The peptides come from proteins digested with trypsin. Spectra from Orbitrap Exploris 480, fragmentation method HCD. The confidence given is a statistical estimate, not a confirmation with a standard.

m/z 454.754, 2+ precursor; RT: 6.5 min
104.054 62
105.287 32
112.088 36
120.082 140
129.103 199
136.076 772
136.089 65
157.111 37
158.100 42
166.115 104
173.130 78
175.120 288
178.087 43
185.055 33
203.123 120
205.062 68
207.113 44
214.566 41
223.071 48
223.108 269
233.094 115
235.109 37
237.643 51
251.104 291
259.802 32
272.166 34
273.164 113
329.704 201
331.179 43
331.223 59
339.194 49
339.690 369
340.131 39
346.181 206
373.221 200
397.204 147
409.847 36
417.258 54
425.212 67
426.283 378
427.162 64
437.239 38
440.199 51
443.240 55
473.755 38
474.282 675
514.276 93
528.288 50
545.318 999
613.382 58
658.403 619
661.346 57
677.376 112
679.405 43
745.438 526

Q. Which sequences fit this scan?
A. YSLAGGGKR
P(correct): 0.99

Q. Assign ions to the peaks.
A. {"y6": 545.32, "imm Y": 136.08, "y5": 474.28, "y7": 658.40, "y8": 745.44, "b2": 251.10, "y1": 175.12, "a2": 223.11, "b3-18": 346.18, "y7^2": 329.70, "y8^2": 373.22, "b2-18": 233.09, "y6^2": 273.16, "y4": 417.26, "y5^2": 237.64, "y6-17": 528.29, "y1-18": 157.11, "imm R-17": 112.09}

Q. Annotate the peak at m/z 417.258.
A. m/z 417.258 represents y4, namely the last 4 residues (GGKR), charge 1+.

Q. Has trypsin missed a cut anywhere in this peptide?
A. Missed cleavage count: 1; located after K8.

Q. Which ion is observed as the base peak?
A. The peak at m/z 545.318 is assigned to y6, which represents the last 6 residues (AGGGKR), charge 1+.